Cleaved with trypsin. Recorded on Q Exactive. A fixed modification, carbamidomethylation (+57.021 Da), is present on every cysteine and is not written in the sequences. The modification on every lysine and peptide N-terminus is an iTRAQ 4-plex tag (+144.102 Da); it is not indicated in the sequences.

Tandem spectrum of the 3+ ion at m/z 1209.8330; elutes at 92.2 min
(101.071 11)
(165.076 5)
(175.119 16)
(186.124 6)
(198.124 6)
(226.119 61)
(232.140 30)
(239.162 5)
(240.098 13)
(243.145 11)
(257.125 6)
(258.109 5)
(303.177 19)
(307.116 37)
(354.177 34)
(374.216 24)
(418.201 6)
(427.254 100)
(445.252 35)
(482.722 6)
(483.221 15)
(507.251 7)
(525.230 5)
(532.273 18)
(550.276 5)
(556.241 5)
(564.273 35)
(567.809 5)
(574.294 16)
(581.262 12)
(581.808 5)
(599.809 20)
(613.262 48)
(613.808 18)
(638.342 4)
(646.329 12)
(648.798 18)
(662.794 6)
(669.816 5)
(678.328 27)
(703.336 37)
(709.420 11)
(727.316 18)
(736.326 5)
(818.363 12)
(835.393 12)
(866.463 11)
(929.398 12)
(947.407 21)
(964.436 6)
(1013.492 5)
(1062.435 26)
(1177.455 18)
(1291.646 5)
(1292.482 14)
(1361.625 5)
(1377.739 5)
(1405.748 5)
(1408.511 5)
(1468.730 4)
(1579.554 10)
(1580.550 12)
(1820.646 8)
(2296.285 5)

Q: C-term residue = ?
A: It is arginine (R).

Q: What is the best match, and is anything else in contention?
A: RGS[+79.9663]PGGVEM[+15.9949]NVELPQQEGDDDDDEDEEAAAGR - almost certain, 99%

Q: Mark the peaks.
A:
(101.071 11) imm. Q
(165.076 5) none
(175.119 16) y1
(186.124 6) none
(198.124 6) internal PQ-CO
(226.119 61) internal PQ
(232.140 30) y2
(239.162 5) none
(240.098 13) internal QE-H2O
(243.145 11) none
(257.125 6) internal QQ
(258.109 5) internal QE
(303.177 19) y3
(307.116 37) none
(354.177 34) internal PQQ
(374.216 24) y4
(418.201 6) b7^2
(427.254 100) b3-H3PO4
(445.252 35) y5
(482.722 6) b8^2
(483.221 15) internal PQQE
(507.251 7) b9-H3PO4^2
(525.230 5) b3
(532.273 18) none
(550.276 5) none
(556.241 5) b9^2
(564.273 35) b10-H3PO4^2
(567.809 5) none
(574.294 16) y6
(581.262 12) none
(581.808 5) none
(599.809 20) none
(613.262 48) b10^2
(613.808 18) b11-H3PO4^2
(638.342 4) b6-H3PO4
(646.329 12) none
(648.798 18) none
(662.794 6) b11^2
(669.816 5) none
(678.328 27) b12-H3PO4^2
(703.336 37) y7
(709.420 11) none
(727.316 18) b12^2
(736.326 5) b6
(818.363 12) y8
(835.393 12) b7
(866.463 11) b8-H3PO4
(929.398 12) y9-H2O
(947.407 21) y9
(964.436 6) b8
(1013.492 5) b9-H3PO4
(1062.435 26) y10
(1177.455 18) y11
(1291.646 5) none
(1292.482 14) y12
(1361.625 5) none
(1377.739 5) none
(1405.748 5) none
(1408.511 5) none
(1468.730 4) b13-H3PO4
(1579.554 10) y15
(1580.550 12) y15 iso1
(1820.646 8) none
(2296.285 5) none

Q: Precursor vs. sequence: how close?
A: theoretical_mz=1209.8309; error=+1.7 ppm.